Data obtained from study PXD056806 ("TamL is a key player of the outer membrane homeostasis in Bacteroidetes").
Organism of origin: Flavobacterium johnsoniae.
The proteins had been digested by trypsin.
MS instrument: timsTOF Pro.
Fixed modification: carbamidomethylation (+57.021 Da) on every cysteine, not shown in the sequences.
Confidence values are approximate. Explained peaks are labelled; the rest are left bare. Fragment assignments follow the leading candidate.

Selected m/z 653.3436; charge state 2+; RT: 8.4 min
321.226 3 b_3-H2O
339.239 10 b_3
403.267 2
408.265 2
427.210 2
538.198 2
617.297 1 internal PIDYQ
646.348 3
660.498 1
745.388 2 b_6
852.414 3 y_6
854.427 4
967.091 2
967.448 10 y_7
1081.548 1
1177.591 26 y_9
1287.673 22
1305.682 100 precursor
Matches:
1. KPIDYQEKER | 90%
Formula: C57H92N16O19
Calculated monoisotopic mass: 1304.6725 Da
Precursor mass error: +0.1 ppm
Bond coverage: 4 of 9
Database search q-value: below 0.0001
Neutral mass: 1304.673 Da
Residues whose order the peaks leave open: P2-I3, Y5-Q6, E7-R10